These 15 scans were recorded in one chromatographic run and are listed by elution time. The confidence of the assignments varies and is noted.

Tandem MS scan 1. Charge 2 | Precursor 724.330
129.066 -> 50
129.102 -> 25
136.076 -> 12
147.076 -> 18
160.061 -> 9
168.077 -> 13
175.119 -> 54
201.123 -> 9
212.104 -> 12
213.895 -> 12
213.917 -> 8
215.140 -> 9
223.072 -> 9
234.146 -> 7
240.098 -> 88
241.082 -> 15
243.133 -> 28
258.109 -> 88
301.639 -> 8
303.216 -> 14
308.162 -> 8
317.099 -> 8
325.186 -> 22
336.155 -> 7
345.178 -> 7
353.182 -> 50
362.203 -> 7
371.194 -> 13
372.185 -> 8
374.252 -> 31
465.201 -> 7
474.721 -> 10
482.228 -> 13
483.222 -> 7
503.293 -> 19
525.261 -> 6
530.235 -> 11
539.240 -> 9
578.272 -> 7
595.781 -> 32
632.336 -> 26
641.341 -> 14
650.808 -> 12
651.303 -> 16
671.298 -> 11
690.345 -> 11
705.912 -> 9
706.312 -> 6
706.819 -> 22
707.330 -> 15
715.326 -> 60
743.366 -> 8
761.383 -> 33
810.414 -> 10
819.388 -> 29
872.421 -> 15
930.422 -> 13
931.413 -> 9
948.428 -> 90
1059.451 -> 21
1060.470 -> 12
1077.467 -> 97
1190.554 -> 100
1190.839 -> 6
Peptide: unknown

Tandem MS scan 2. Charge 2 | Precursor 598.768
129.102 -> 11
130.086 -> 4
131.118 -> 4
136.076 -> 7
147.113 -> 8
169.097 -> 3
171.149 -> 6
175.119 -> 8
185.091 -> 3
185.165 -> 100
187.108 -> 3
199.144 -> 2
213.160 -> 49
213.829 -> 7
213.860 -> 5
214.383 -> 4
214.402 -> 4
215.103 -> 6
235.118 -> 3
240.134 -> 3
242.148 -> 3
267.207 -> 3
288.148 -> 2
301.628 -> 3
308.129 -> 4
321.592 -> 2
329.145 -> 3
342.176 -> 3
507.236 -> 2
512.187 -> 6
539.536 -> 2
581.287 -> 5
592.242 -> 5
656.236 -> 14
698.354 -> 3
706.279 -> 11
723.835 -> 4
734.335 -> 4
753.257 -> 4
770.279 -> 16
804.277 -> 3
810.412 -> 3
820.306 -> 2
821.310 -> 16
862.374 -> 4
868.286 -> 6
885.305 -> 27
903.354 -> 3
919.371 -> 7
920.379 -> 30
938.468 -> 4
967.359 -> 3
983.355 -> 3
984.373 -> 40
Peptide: LVVDNGSGM[+15.9949]C[+58.0055]K - 90%
Peak assignments:
- 147.113: y1
- 308.129: y2
- 512.187: y4
- 656.236: y6
- 770.279: y7
- 885.305: y8
- 984.373: y9
- 213.160: b2
- 129.102: y1-H2O
- 130.086: y1-NH3
- 592.242: y6-CH4SO
- 706.279: y7-CH4SO
- 753.257: y7-NH3
- 821.310: y8-CH4SO
- 868.286: y8-NH3
- 920.379: y9-CH4SO
- 581.287: b6-NH3
- 185.165: a2
- 171.149: internal-VV-CO
- 187.108: internal-VD-CO
- 199.144: internal-VV
- 215.103: internal-VD
- 329.145: internal-VDN

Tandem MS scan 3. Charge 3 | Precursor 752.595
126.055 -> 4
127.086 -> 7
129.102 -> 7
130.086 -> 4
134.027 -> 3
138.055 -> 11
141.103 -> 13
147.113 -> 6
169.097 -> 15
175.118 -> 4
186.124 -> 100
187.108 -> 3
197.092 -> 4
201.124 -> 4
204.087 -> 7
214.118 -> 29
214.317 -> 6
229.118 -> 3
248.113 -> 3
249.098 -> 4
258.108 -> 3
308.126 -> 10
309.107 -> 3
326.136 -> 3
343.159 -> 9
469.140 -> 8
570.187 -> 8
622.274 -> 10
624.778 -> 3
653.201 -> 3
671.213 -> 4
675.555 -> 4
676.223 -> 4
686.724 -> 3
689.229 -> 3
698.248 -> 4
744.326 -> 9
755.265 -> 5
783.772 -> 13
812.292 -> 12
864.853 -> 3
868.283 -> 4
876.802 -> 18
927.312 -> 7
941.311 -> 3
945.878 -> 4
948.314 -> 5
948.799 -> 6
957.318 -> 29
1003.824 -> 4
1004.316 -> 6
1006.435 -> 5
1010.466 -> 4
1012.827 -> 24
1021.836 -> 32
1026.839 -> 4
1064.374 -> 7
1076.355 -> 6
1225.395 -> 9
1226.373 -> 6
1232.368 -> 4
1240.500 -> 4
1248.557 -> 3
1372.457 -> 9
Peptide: NVEC[+58.0055]GEGHFC[+58.0055]HDNQTC[+58.0055]C[+58.0055]K - 90%
Taxon: Mus musculus
Peak assignments:
- 147.113: y1
- 308.126: y2
- 469.140: y3
- 570.187: y4
- 698.248: y5
- 812.292: y6
- 927.312: y7
- 1064.374: y8
- 1225.395: y9
- 1372.457: y10
- 686.724: y10²⁺
- 755.265: y11²⁺
- 783.772: y12²⁺
- 876.802: y14²⁺
- 957.318: y15²⁺
- 1021.836: y16²⁺
- 214.118: b2
- 343.159: b3
- 129.102: y1-H2O
- 130.086: y1-NH3
- 868.283: y14-NH3²⁺
- 948.314: y15-H2O²⁺
- 948.799: y15-NH3²⁺
- 1012.827: y16-H2O²⁺
- 197.092: b2-NH3
- 326.136: b3-NH3
- 186.124: a2
- 201.124: internal-VE-CO
- 229.118: internal-VE

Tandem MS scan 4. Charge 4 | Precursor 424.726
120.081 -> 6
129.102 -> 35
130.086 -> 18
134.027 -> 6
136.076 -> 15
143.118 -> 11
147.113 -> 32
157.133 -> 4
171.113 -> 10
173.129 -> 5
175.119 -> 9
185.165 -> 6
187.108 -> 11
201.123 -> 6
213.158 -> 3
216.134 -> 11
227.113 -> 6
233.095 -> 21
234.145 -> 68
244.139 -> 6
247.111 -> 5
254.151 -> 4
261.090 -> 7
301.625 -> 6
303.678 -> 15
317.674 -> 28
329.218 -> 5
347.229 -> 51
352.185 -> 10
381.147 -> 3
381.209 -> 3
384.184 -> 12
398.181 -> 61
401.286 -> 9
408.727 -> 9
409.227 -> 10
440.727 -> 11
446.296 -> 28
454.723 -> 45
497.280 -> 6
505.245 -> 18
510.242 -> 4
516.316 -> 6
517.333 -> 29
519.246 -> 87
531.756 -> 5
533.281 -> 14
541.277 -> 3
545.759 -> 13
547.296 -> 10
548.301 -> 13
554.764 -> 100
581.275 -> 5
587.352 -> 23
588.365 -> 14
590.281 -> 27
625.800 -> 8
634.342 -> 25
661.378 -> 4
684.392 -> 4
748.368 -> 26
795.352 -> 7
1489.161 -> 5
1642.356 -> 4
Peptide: SRPVGHC[+58.0055]LEAAAVLSK - 90%
Taxon: Mus musculus
Peak assignments:
- 147.113: y1
- 234.145: y2
- 347.229: y3
- 446.296: y4
- 517.333: y5
- 588.365: y6
- 244.139: b2
- 497.280: b5
- 634.342: b6
- 317.674: b6²⁺
- 795.352: b7
- 398.181: b7²⁺
- 454.723: b8²⁺
- 519.246: b9²⁺
- 554.764: b10²⁺
- 590.281: b11²⁺
- 625.800: b12²⁺
- 129.102: y1-H2O
- 130.086: y1-NH3
- 216.134: y2-H2O
- 329.218: y3-H2O
- 227.113: b2-NH3
- 510.242: b9-H2O²⁺
- 545.759: b10-H2O²⁺
- 581.275: b11-H2O²⁺
- 143.118: internal-AV-CO
- 171.113: internal-AV
- 173.129: internal-LS-CO
- 185.165: internal-VL-CO
- 201.123: internal-LS
- 213.158: internal-VL
- 254.151: internal-PVG

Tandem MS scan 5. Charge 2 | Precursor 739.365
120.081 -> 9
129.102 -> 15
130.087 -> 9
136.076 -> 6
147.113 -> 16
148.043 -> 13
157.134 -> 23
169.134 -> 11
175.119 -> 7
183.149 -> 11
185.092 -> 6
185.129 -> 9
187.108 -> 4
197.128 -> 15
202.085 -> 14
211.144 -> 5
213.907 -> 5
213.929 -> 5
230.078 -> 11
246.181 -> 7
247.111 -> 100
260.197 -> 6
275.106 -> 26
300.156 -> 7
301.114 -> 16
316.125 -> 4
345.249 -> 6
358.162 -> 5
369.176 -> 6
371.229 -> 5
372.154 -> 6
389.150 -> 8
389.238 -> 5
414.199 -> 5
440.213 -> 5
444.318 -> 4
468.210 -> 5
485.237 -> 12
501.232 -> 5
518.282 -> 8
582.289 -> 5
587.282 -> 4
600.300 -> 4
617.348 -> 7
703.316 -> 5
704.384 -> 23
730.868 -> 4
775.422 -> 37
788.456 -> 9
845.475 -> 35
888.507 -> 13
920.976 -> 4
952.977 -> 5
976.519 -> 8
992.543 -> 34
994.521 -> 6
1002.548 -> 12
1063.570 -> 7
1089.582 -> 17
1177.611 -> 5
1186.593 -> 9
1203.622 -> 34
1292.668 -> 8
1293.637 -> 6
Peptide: [Formyl]-M[Oxidation]VNSNLASVEELK - 75%
Peak assignments:
- 147.113: y1
- 260.197: y2
- 389.238: y3
- 518.282: y4
- 617.348: y5
- 704.384: y6
- 775.422: y7
- 888.507: y8
- 1002.548: y9
- 1089.582: y10
- 1203.622: y11
- 275.106: b2
- 389.150: b3
- 703.316: b6
- 129.102: y1-H2O
- 130.087: y1-NH3
- 371.229: y3-H2O
- 1186.593: y11-NH3
- 148.043: a1
- 247.111: a2
- 157.134: internal-LA-CO
- 185.129: internal-LA
- 187.108: internal-SV
- 316.125: internal-NSN
- 358.162: internal-VEE

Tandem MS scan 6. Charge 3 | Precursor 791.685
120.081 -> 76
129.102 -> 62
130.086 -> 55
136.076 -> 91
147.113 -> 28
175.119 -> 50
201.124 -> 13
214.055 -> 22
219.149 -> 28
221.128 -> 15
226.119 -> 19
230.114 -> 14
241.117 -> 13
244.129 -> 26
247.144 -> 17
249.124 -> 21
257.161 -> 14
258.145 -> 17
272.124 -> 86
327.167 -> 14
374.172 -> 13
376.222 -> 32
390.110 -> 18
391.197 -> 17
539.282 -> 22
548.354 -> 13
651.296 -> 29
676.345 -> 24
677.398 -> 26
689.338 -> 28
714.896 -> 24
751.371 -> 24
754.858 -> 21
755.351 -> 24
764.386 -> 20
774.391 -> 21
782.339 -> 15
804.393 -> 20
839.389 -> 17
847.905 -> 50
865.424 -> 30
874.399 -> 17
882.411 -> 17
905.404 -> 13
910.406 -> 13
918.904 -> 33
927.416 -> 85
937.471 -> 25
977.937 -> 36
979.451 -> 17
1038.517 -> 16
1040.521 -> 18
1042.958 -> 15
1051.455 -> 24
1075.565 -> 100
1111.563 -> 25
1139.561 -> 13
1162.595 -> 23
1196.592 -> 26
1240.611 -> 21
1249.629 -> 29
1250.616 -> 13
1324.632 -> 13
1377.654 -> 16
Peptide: GDVFTC[+58.0055]S[-18.0106]VM[+15.9949]HEALHNHYTQK - 35%
Peak assignments:
- 147.113: y1
- 376.222: y3
- 539.282: y4
- 676.345: y5
- 1040.521: y8
- 1111.563: y9
- 1240.611: y10
- 1377.654: y11
- 689.338: y11²⁺
- 927.416: y15²⁺
- 977.937: y16²⁺
- 1051.455: y17²⁺
- 272.124: b3
- 129.102: y1-H2O
- 130.086: y1-NH3
- 257.161: y2-H2O
- 258.145: y2-NH3
- 910.406: y7-NH3
- 918.904: y15-NH3²⁺
- 1042.958: y17-NH3²⁺
- 244.129: a3
- 219.149: internal-VF-CO
- 221.128: internal-FT-CO
- 230.114: internal-TQ
- 247.144: internal-VF
- 249.124: internal-FT
- 120.081: immonium F
- 136.076: immonium Y

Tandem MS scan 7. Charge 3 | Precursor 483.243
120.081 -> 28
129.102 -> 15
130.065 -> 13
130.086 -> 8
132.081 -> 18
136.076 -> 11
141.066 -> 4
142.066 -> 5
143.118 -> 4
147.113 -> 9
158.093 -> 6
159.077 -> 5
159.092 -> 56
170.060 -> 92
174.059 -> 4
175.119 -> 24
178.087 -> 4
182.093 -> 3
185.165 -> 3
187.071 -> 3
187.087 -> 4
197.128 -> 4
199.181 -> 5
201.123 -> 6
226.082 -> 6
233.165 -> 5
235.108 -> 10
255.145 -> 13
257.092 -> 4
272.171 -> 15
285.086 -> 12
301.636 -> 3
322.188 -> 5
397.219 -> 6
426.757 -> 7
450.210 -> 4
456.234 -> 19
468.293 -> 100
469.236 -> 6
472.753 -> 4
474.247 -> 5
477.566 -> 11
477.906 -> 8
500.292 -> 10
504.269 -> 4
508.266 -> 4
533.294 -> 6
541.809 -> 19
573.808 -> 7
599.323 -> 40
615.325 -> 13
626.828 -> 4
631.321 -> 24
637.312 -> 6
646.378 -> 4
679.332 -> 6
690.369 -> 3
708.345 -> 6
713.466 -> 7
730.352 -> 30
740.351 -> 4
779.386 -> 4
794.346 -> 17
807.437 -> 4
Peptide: WDM[Oxidation]FLRDPVPR - 99%
Elemental formula: C66H98N18O17S | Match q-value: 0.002 | Taxon: Mus musculus
Peak assignments:
- 175.119: y1
- 272.171: y2
- 468.293: y4
- 426.757: y7²⁺
- 500.292: y8²⁺
- 573.808: y9²⁺
- 631.321: y10²⁺
- 637.312: b10²⁺
- 158.093: y1-NH3
- 255.145: y2-NH3
- 541.809: y9-CH4SO²⁺
- 599.323: y10-CH4SO²⁺
- 477.566: precursor-NH3³⁺
- 120.081: immonium F
- 159.092: immonium W

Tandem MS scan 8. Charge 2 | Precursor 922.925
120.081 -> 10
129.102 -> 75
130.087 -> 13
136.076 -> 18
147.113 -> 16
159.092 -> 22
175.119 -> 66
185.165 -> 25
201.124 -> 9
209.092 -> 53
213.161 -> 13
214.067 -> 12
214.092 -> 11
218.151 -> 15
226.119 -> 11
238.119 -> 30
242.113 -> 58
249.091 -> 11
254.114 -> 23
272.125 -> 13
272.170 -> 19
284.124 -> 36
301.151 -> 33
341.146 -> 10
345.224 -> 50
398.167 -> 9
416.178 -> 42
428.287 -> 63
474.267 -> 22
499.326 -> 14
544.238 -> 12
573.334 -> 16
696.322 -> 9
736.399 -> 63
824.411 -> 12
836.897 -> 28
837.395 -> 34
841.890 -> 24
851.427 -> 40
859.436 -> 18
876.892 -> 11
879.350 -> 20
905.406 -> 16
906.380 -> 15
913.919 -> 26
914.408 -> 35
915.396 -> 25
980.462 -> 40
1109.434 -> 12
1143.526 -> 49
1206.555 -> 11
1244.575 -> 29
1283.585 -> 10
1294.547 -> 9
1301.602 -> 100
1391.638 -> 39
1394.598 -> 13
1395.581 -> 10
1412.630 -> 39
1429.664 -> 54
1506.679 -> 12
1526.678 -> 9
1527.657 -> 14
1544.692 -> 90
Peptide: NK[Carboxymethyl]DQGTYEDYVEGLR - 60%
Peak assignments:
- 175.119: y1
- 345.224: y3
- 474.267: y4
- 573.334: y5
- 736.399: y6
- 851.427: y7
- 980.462: y8
- 1143.526: y9
- 1244.575: y10
- 1301.602: y11
- 1429.664: y12
- 1544.692: y13
- 301.151: b2
- 416.178: b3
- 544.238: b4
- 1109.434: b9
- 1283.585: y11-H2O
- 1412.630: y12-NH3
- 1526.678: y13-H2O
- 1527.657: y13-NH3
- 284.124: b2-NH3
- 398.167: b3-H2O
- 913.919: precursor-H2O²⁺
- 914.408: precursor-NH3²⁺
- 136.076: immonium Y

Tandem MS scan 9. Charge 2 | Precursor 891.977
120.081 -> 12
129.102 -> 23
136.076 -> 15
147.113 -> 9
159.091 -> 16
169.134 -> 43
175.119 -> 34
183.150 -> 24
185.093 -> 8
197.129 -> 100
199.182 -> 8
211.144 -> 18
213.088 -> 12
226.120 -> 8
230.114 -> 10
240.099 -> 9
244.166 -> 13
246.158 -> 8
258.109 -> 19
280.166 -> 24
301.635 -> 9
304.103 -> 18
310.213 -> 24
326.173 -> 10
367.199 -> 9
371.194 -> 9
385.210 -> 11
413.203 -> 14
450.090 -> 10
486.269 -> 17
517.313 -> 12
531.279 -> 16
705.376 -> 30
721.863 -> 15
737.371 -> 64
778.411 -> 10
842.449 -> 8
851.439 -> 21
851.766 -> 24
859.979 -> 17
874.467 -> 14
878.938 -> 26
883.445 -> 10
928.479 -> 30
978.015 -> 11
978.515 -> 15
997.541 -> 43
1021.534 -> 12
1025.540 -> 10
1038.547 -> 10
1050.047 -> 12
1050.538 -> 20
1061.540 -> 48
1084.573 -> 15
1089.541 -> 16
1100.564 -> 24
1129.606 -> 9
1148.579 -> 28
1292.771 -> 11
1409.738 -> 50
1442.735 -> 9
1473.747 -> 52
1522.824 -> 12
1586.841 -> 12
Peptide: VPLPS[Formyl]LSPTM[Oxidation]QAGTIAR - 85%
Elemental formula: C77H131N21O25S | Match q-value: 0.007 | Taxon: Mus musculus
Peak assignments:
- 175.119: y1
- 246.158: y2
- 517.313: y5
- 1061.540: y10
- 531.279: y10²⁺
- 1148.579: y11
- 1473.747: y14
- 737.371: y14²⁺
- 1586.841: y15
- 842.449: y16²⁺
- 197.129: b2
- 310.213: b3
- 1409.738: y14-CH4SO
- 705.376: y14-CH4SO²⁺
- 1522.824: y15-CH4SO
- 169.134: a2
- 859.979: precursor-CH4SO²⁺
- 883.445: precursor-NH3²⁺
- 230.114: internal-AGT
- 326.173: internal-LPS[Formyl]
- 413.203: internal-PS[Formyl]LS

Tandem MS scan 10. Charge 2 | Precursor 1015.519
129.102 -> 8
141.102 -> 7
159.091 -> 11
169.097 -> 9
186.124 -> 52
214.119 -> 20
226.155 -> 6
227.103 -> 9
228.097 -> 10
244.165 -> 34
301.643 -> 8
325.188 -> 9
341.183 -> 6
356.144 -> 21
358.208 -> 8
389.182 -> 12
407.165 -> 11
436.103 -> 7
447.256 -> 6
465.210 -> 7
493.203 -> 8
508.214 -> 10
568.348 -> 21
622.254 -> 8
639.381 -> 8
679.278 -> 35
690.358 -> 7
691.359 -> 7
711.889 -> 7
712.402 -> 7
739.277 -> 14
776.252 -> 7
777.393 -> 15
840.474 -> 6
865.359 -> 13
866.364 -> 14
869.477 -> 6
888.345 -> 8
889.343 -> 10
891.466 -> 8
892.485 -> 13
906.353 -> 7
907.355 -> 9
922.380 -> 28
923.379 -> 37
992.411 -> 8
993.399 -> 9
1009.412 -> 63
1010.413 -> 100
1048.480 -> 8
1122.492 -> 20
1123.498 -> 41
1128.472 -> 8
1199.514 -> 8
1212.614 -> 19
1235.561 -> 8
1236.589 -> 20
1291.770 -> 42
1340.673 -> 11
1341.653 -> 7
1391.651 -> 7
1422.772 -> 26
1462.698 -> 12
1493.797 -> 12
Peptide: [Formyl]-VAPEEHPM[Oxidation]LLTEAPLNPK - 25%
Peak assignments:
- 244.165: y2
- 358.208: y3
- 568.348: y5
- 639.381: y6
- 869.477: y8
- 1048.480: b9
- 1391.651: b12
- 1462.698: b13
- 129.102: y1-H2O
- 226.155: y2-H2O
- 341.183: y3-NH3

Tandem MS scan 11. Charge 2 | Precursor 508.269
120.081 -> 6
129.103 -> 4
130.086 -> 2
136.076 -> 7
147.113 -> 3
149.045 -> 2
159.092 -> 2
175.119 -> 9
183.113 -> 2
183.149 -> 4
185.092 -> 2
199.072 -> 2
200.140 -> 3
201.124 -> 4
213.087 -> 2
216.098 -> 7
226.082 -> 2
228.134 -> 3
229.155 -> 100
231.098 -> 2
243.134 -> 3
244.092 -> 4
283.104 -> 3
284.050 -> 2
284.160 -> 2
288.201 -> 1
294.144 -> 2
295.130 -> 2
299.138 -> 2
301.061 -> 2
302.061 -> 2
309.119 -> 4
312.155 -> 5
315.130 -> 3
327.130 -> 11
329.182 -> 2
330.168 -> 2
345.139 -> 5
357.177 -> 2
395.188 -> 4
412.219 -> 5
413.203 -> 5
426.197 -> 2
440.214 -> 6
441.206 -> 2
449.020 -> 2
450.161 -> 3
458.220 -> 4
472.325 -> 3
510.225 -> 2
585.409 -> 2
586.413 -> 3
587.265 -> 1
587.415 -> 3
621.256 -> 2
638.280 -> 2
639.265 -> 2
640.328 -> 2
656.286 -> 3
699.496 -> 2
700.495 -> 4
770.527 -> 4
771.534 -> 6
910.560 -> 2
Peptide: ETNLESLPL - 98%
Elemental formula: C44H74N10O17 | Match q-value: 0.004 | Taxon: Mus musculus
Peak assignments:
- 229.155: y2
- 231.098: b2
- 345.139: b3
- 458.220: b4
- 587.265: b5
- 213.087: b2-H2O
- 327.130: b3-H2O
- 440.214: b4-H2O
- 656.286: b6-H2O
- 183.113: internal-SL-H2O
- 200.140: internal-NL-CO
- 201.124: internal-SL
- 216.098: internal-TN
- 228.134: internal-NL
- 243.134: internal-LE
- 312.155: internal-LES-H2O
- 329.182: internal-TNL
- 330.168: internal-LES
- 357.177: internal-NLE

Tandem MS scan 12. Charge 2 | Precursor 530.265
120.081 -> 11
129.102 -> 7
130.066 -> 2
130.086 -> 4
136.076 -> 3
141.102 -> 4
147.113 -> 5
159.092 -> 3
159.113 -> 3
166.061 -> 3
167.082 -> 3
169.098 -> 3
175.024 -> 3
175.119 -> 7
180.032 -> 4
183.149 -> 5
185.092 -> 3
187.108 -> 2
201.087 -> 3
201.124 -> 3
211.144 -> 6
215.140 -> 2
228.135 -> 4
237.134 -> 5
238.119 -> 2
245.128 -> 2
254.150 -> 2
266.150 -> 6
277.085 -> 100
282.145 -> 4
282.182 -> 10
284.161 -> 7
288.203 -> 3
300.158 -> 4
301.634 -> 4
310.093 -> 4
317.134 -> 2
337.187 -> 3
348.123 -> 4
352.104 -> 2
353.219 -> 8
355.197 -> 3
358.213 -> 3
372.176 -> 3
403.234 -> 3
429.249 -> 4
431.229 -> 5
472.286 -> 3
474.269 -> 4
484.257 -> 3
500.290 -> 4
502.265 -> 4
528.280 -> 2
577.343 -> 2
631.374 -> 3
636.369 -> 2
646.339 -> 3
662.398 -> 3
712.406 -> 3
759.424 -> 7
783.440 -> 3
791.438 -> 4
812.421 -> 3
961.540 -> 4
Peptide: APSVFPLAPC[+58.0055] - 75%
Peak assignments:
- 180.032: y1
- 277.085: y2
- 348.123: y3
- 169.098: b2
- 355.197: b4
- 502.265: b5
- 712.406: b7
- 783.440: b8
- 238.119: b3-H2O
- 337.187: b4-H2O
- 484.257: b5-H2O
- 141.102: a2
- 228.135: a3
- 474.269: a5
- 159.113: internal-SV-CO
- 167.082: internal-PS-H2O
- 183.149: internal-PL-CO
- 185.092: internal-PS
- 187.108: internal-SV
- 211.144: internal-PL
- 245.128: internal-FP
- 266.150: internal-PSV-H2O
- 282.182: internal-PLA
- 284.161: internal-PSV
- 358.213: internal-FPL
- 429.249: internal-FPLA
- 431.229: internal-PSVF
- 528.280: internal-PSVFP
- 120.081: immonium F

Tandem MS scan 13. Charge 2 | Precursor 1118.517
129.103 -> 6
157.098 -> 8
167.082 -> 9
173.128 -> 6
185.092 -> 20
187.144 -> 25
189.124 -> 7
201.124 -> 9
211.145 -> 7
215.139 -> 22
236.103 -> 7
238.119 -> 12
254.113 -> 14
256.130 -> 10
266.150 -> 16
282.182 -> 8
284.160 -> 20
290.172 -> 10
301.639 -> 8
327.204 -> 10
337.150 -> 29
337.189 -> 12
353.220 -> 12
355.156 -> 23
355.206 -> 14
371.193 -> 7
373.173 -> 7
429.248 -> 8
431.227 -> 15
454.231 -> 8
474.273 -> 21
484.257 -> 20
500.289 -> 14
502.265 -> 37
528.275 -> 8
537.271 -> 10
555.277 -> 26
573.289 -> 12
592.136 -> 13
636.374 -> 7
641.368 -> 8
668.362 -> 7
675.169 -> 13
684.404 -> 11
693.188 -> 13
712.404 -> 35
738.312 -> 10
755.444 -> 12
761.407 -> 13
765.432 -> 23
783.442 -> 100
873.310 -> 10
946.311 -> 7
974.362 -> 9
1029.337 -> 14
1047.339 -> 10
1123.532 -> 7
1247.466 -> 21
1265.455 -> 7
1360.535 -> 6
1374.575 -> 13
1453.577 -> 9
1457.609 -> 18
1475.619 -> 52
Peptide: APSVFPLAPC[+58.0055]C[+58.0055]GDTPSSTVTLG - 90%
Peak assignments:
- 189.124: y2
- 290.172: y3
- 761.407: y8
- 1453.577: y14
- 256.130: b3
- 502.265: b5
- 712.404: b7
- 783.442: b8
- 1374.575: b13
- 1475.619: b14
- 238.119: b3-H2O
- 337.189: b4-H2O
- 484.257: b5-H2O
- 765.432: b8-H2O
- 1457.609: b14-H2O
- 474.273: a5
- 684.404: a7
- 755.444: a8
- 266.150: internal-PSV-H2O
- 282.182: internal-PLA
- 284.160: internal-PSV
- 373.173: internal-TPSS
- 429.248: internal-FPLA
- 431.227: internal-PSVF
- 573.289: internal-PSSTVT
- 592.136: internal-PC[+58.0055]C[+58.0055]GD
- 641.368: internal-PSVFPL
- 693.188: internal-PC[+58.0055]C[+58.0055]GDT

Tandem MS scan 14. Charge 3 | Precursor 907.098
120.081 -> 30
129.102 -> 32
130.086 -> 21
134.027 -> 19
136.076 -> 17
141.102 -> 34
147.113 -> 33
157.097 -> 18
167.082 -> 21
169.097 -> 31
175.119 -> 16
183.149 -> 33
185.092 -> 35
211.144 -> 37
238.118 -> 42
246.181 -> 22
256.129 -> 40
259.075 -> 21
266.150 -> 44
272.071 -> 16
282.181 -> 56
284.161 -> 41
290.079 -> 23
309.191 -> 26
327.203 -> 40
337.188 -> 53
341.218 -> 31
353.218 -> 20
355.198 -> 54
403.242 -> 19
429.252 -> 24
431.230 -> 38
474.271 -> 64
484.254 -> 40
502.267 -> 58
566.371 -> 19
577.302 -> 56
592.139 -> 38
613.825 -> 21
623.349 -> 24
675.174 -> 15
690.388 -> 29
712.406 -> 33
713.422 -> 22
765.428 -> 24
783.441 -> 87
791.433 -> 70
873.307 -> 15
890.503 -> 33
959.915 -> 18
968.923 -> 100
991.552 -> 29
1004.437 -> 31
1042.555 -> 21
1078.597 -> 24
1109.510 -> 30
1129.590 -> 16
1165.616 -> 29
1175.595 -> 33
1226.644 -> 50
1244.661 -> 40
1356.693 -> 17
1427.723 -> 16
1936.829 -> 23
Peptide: APSVFPLAPC[+58.0055]C[+58.0055]GDTPS[-18.0106]STVTLGC[+58.0055]LVK - 25%; else APSVFPLAPC[+58.0055]C[+58.0055]GDTPSS[-18.0106]TVTLGC[+58.0055]LVK - 10%
Peak assignments (top candidate):
- 147.113: y1
- 246.181: y2
- 577.302: y5
- 690.388: y6
- 791.433: y7
- 890.503: y8
- 991.552: y9
- 1244.661: y12
- 1936.829: y18
- 968.923: y18²⁺
- 1004.437: y19²⁺
- 1109.510: y21²⁺
- 169.097: b2
- 256.129: b3
- 355.198: b4
- 502.267: b5
- 712.406: b7
- 783.441: b8
- 129.102: y1-H2O
- 130.086: y1-NH3
- 1129.590: y11-H2O
- 1226.644: y12-H2O
- 613.825: y12-H2O²⁺
- 959.915: y18-H2O²⁺
- 238.118: b3-H2O
- 337.188: b4-H2O
- 484.254: b5-H2O
- 765.428: b8-H2O
- 141.102: a2
- 327.203: a4
- 474.271: a5
- 157.097: internal-PS-CO
- 167.082: internal-PS[-18.0106]
- 183.149: internal-PL-CO
- 185.092: internal-PS
- 211.144: internal-PL
- 259.075: internal-PC[+58.0055]
- 266.150: internal-PSV-H2O
- 282.181: internal-PLA
- 284.161: internal-PSV
- 429.252: internal-FPLA
- 431.230: internal-PSVF
- 592.139: internal-PC[+58.0055]C[+58.0055]GD
- 120.081: immonium F

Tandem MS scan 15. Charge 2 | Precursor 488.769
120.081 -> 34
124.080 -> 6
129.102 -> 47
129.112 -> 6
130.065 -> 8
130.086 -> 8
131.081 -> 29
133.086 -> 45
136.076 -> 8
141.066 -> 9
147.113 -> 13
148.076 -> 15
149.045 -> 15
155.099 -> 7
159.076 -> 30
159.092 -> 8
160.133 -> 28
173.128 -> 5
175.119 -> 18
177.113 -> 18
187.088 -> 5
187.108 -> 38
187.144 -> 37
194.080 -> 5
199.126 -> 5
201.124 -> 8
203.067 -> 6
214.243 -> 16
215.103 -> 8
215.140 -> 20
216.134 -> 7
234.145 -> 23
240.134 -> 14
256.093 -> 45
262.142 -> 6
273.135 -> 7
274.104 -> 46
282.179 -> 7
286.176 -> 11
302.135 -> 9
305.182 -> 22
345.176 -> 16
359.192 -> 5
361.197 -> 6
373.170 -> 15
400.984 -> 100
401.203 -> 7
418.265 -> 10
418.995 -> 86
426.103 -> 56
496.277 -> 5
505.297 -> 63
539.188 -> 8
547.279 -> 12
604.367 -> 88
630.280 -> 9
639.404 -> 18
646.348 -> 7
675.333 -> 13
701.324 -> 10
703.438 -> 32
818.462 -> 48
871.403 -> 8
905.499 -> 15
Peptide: ASDVVSLASK - 99%
Elemental formula: C41H73N11O16 | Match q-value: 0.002 | Taxon: Mus musculus
Peak assignments:
- 147.113: y1
- 234.145: y2
- 305.182: y3
- 418.265: y4
- 505.297: y5
- 604.367: y6
- 703.438: y7
- 818.462: y8
- 905.499: y9
- 159.076: b2
- 274.104: b3
- 373.170: b4
- 129.102: y1-H2O
- 130.086: y1-NH3
- 216.134: y2-H2O
- 141.066: b2-H2O
- 256.093: b3-H2O
- 131.081: a2
- 345.176: a4
- 286.176: internal-VVS
- 302.135: internal-SDV
- 359.192: internal-SLAS
- 401.203: internal-SDVV

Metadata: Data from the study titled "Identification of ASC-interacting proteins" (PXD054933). Organism(s): Mus musculus. Recorded for this sample: material: bone marrow-derived macrophages; genotype: Asc knockout; treatment: LPS plus ATP; dose: LPS 500 ng/mL, ATP 5 mM; extract: anti-ASC immunoprecipitation. Proteins were cut into peptides with trypsin. Spectra from Q Exactive HF, fragmentation method HCD.